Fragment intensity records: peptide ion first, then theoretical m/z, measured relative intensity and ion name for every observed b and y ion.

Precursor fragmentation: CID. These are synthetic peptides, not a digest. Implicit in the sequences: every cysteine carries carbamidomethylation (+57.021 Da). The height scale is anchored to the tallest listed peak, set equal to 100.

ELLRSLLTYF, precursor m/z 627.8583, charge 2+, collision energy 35
243.134,9 b2;
329.150,66 y2;
356.218,4 b3;
430.197,37 y3;
450.253,3 y7(2+);
463.787,7 b8(2+);
512.319,31 b4;
543.281,25 y4;
545.319,82 b9(2+);
563.337,4 y9(2+);
599.351,24 b5;
656.365,1 y5;
712.435,28 b6;
743.397,6 y6;
825.519,93 b7;
899.499,6 y7;
926.567,100 b8;
1012.583,9 y8;
1089.630,31 b9

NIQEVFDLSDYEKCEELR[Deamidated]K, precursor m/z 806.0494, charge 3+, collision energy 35
356.193,3 b3;
485.235,3 b4;
584.304,2 b5;
628.303,1 y9(2+);
675.367,1 y5;
685.816,3 y10(2+);
729.332,6 y11(2+);
731.372,3 b6;
785.875,8 y12(2+);
835.398,1 y6;
843.388,10 y13(2+);
916.922,46 y14(2+);
966.456,23 y15(2+);
1000.433,1 b16(2+);
1030.978,37 y16(2+);
1095.007,100 y17(2+);
1135.518,2 b18(2+)

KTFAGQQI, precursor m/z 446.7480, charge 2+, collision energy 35
132.102,10 y1;
230.150,14 b2;
260.160,31 y2;
317.171,10 b6(2+);
377.218,24 b3;
381.201,74 b7(2+);
505.277,10 b5;
516.278,21 y5;
633.336,64 b6;
663.346,10 y6;
761.394,100 b7

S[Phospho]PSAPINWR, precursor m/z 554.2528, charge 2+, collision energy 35
175.119,3 y1;
294.666,2 y4(2+);
343.193,41 y5(2+);
352.090,4 b3;
361.198,12 y2;
378.711,5 y6(2+);
422.227,2 y7(2+);
423.128,15 b4;
470.754,7 y8(2+);
475.241,17 y3;
520.180,2 b5;
588.325,11 y4;
633.264,4 b6;
685.378,100 y5;
747.307,7 b7;
756.415,19 y6;
933.387,1 b8;
940.500,2 y8

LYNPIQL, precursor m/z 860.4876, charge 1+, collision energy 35
260.160,4 y2;
373.245,2 y3;
391.198,8 b3;
470.297,90 y4;
488.250,6 b4;
584.340,74 y5;
601.334,33 b5;
729.393,100 b6;
747.404,2 y6

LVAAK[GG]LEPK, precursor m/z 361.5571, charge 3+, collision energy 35
213.160,16 b2;
244.166,10 y2;
284.197,1 b3;
299.190,2 b5(2+);
355.234,1 b4;
364.719,1 y5(2+);
373.208,2 y3;
400.237,3 y6(2+);
420.253,2 b7(2+);
435.756,100 y7(2+);
485.290,11 y8(2+);
486.292,6 y4